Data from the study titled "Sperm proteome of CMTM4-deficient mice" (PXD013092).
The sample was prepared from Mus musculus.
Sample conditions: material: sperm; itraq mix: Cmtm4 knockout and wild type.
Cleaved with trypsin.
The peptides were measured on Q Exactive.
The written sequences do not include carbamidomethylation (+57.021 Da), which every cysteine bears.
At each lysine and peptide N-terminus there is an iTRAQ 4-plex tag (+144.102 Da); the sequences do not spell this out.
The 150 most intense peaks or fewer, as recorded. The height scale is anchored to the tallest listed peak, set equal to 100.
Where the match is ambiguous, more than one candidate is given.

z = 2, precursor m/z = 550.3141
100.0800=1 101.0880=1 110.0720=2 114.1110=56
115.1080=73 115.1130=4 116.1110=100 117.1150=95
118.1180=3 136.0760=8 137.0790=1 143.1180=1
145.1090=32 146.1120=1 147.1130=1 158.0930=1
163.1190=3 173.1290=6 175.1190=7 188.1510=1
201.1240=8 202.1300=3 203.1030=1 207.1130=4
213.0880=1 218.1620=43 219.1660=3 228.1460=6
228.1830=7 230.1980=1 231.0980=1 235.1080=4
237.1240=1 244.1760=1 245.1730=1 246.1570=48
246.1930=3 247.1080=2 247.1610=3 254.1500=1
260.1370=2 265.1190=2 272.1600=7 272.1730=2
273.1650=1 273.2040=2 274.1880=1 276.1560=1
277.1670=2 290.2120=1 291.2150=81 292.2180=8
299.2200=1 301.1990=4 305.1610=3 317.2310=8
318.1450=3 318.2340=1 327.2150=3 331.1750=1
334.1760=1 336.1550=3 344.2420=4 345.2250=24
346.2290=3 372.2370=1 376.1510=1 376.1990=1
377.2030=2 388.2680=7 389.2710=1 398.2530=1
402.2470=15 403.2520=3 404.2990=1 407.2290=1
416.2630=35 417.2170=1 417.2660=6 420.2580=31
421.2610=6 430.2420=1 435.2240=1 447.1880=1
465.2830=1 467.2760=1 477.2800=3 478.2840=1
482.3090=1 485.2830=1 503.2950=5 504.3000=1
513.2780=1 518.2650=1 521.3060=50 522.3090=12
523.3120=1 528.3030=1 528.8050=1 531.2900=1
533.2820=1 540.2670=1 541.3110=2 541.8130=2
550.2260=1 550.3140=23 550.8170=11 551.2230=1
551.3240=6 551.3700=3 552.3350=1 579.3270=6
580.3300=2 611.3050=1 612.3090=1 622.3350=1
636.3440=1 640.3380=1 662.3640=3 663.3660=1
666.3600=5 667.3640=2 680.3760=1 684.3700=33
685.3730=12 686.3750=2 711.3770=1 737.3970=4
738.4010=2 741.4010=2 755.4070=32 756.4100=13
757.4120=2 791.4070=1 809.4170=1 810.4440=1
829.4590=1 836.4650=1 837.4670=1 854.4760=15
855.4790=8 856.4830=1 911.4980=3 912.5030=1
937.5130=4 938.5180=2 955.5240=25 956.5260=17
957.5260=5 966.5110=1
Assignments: 116.11 reporter ion; 117.12 reporter ion; 291.22 y1; 115.11 reporter ion; 114.11 reporter ion; 521.31 y3; 246.16 b1; 218.16 a1; 416.26 b3; 684.37 y4; 145.11 intact tag; 755.41 y5; 420.26 y2; 345.23 b2; 550.31 p++; 402.25 y2-H2O; 854.48 y6; 756.41 y5 M+1; 685.37 y4 M+1; 522.31 y3 M+1; 550.82 p++ M+1; 317.23 a2; 292.22 y1 M+1; 136.08 Imm-Y; 855.48 y6 M+1; 388.27 a3; 417.27 b3 M+1; 421.26 y2 M+1; 579.33 b4; 551.32 p++ M+2; 666.36 y4-H2O; 503.30 y3-H2O; 207.11 internal-AY-CO; 115.11 reporter ion; 737.40 y5-H2O; 235.11 internal-AY; 247.16 b1 M+1; 662.36 b5-H2O; 346.23 b2 M+1; 318.15 internal-AYT-H2O; 327.22 b2-H2O; 118.12 reporter ion M+1; 336.16 internal-AYT; 403.25 y2-H2O M+1; 219.17 a1 M+1; 757.41 y5 M+2; 273.20 y1-H2O; 247.11 internal-YT-H2O; 686.38 y4 M+2; 541.31 p-H2O++; 580.33 b4 M+1; 265.12 internal-YT; 738.40 y5-H2O M+1; 541.81 p-H2O++ M+1; 667.36 y4-H2O M+1; 856.48 y6 M+2; 237.12 internal-YT-CO; 523.31 y3 M+2; 836.47 y6-H2O; 435.22 internal-VAYT; 663.37 b5-H2O M+1; 146.11 intact tag M+1; 231.10 internal-TE; 334.18 y4-NH3++; 504.30 y3-H2O M+1; 809.42 b6; 389.27 a3 M+1; 837.47 y6-H2O M+1; 274.19 y1-NH3; 318.23 a2 M+1; 398.25 b3-H2O; 213.09 internal-TE-H2O; 680.38 b5; 203.10 internal-TE-CO; 791.41 b6-H2O; 137.08 Imm-Y M+1
Best hit: TVAYTEK
Probability: 99%
Modified residues: only the fixed ones | Formula: C44[13C]6H82N10[15N]2O15 | Theoretical neutral mass: 1098.6165 Da | Precursor error: -2.6 ppm | Bonds covered: 6 of 6 | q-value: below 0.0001 | Stretches of unproven order: none